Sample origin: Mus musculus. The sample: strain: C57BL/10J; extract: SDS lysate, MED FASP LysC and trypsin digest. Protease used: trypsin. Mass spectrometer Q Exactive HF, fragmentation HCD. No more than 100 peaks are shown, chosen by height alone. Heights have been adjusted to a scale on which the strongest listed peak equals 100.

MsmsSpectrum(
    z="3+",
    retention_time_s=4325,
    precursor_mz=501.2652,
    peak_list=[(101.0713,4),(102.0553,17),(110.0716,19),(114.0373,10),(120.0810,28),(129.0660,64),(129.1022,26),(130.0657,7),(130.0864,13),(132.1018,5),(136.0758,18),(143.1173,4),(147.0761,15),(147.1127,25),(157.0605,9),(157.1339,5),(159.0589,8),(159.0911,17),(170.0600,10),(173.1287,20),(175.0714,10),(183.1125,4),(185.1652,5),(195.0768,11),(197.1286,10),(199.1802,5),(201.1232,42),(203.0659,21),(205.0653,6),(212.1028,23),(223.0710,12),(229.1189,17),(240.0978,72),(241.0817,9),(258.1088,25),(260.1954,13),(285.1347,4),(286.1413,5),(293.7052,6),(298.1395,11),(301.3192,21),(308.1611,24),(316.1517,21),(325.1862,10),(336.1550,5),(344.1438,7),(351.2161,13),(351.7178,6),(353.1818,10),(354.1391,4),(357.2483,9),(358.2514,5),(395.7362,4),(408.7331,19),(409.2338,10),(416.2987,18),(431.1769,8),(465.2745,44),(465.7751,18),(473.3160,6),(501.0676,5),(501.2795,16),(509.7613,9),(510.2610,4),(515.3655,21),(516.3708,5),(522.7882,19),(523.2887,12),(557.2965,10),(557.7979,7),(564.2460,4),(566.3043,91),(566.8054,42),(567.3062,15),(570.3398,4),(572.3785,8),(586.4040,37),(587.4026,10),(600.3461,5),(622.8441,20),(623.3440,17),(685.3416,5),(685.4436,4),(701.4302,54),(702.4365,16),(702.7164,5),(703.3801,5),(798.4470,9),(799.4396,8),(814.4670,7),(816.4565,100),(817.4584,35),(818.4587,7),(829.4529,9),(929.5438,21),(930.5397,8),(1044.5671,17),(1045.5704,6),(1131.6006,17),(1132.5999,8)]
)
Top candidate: EQISDIDDAVRKL
Assignment confidence: 99%
Alternative assignments: none
Intensity explained: 66%; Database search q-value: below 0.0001; From protein: Activated RNA polymerase II transcriptional coactivator p15 (Sub1, P11031); Position in protein: 115-127; Protein's organism: Mus musculus; Order not shown by the fragments: E1-Q2
Assigned peaks: 132.1018 (y1 +L); 260.1954 (y2 +K); 416.2987 (y3 +R); 515.3655 (y4 +V); 586.4040 (y5 +A); 293.7052 (y5^2); 701.4302 (y6 +D); 351.2161 (y6^2); 816.4565 (y7 +D); 408.7331 (y7^2); 929.5438 (y8 +I); 465.2745 (y8^2); 1044.5671 (y9 +D); 522.7882 (y9^2); 1131.6006 (y10 +S); 566.3043 (y10^2); 622.8441 (y11^2 +I); 258.1088 (b2 +EQ); 798.4470 (y7-H2O); 557.2965 (y10-H2O^2); 240.0978 (b2-H2O); 241.0817 (b2-NH3); 353.1818 (b3-H2O); 102.0553 (a1); 173.1287 (IS-CO internal); 175.0714 (SD-CO internal); 183.1125 (IS-H2O internal); 201.1232 (IS internal); 203.0659 (SD internal); 229.1189 (DI internal); 286.1413 (DAV internal); 298.1395 (ISD-H2O internal); 316.1517 (ISD internal); 344.1438 (DID internal); 431.1769 (SDID internal); 101.0713 (Q immonium); 351.7178 (y6^2 iso1); 409.2338 (y7^2 iso1); 465.7751 (y8^2 iso1); 516.3708 (y4 iso1); 523.2887 (y9^2 iso1); 557.7979 (y10-H2O^2 iso1); 566.8054 (y10^2 iso1); 567.3062 (y10^2 iso2); 587.4026 (y5 iso1); 623.3440 (y11^2 iso1); 702.4365 (y6 iso1); 817.4584 (y7 iso1); 818.4587 (y7 iso2); 930.5397 (y8 iso1); 1045.5704 (y9 iso1); 1132.5999 (y10 iso1)